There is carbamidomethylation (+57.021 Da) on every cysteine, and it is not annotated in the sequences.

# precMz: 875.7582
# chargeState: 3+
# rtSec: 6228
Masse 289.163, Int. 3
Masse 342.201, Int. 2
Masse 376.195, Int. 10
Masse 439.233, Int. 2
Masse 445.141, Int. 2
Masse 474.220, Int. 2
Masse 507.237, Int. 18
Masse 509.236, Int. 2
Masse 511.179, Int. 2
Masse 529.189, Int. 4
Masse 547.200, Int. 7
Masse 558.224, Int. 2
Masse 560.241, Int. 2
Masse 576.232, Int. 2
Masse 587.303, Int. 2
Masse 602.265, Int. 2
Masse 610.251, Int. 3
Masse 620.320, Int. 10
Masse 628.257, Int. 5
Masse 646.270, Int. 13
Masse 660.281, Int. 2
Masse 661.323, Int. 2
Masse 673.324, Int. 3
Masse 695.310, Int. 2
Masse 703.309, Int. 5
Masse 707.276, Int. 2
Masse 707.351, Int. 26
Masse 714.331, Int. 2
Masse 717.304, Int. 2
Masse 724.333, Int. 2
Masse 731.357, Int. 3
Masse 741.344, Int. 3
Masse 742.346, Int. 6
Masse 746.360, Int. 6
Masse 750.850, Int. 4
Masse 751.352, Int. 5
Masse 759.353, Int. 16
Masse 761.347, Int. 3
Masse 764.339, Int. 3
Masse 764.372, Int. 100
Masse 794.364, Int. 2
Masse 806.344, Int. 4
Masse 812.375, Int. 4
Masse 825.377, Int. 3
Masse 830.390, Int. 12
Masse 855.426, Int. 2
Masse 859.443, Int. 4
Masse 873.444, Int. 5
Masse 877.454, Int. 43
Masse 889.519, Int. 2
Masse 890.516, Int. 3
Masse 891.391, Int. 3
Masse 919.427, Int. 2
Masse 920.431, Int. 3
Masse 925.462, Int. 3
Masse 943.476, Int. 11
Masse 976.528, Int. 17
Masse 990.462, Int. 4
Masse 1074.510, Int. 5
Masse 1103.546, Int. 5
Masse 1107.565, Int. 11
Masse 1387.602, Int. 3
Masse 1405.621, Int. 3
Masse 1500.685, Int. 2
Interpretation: GDSTGEVIALMEDSLMVLGSLMSNR (99%)
Error: +1.2 ppm
Bonds covered: 16 of 24
Measured neutral mass: 2624.253 Da
Order not shown by the fragments: G1-E6, E12-S14, N24-R25
Explained peaks: y2 289.163, y3 376.195, y4 507.237, y5 620.320, y6 707.351, y7 764.372, y8 877.454, y8²⁺ 439.233, y9 976.528, y10 1107.565, b6 547.200, b7 646.270, b8 759.353, b9 830.390, b10 943.476, b11 1074.510, b14 1405.621, y7-H2O 746.360, y8-H2O 859.443, b6-H2O 529.189, b7-H2O 628.257, b8-H2O 741.344, b9-H2O 812.375, b10-H2O 925.462, b14-H2O 1387.602, b15-H2O 1500.685, a8 731.357, internal EVI 342.201

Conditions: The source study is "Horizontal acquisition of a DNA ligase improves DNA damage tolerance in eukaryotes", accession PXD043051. Taxonomy: Adineta vaga. Sample conditions: material: whole animal soluble protein extract. Enzyme: trypsin. MS instrument: timsTOF Pro.